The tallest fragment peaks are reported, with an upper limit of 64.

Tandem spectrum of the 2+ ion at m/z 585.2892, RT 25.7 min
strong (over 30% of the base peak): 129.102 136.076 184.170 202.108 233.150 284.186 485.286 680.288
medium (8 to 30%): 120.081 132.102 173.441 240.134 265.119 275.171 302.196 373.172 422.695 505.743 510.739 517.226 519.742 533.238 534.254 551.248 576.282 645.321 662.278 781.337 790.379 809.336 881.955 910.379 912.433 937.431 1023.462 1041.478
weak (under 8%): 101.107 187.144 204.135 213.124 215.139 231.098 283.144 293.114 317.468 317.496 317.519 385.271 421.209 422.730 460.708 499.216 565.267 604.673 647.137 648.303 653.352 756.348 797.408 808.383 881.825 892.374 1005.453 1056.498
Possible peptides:
- KEDGSKYETI, probability 0.99
Elemental formula: C50H80N12O20
Theoretical neutral mass: 1168.5612 Da
Organism: Homo sapiens
Peak assignments:
* 101.107 = a1
* 132.102 = y1
* 136.076 = imm(Y)
* 215.139 = y2-H2O
* 233.150 = y2
* 240.134 = b2-H2O
* 373.172 = b3
* 421.209 = internal KYE
* 460.708 = b8-NH3 2+
* 499.216 = b5-H2O
* 510.739 = b9-H2O 2+
* 517.226 = b5
* 519.742 = b9 2+
* 576.282 = parent-H2O 2+
* 645.321 = b6
* 653.352 = y5
* 790.379 = b7-H2O
* 797.408 = y7
* 808.383 = b7
* 912.433 = y8
* 937.431 = b8
* 1023.462 = y9-H2O
* 1041.478 = y9

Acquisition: Species of origin: Homo sapiens. The analysis was done without digesting the sample with a protease. Instrument of acquisition: Orbitrap Fusion.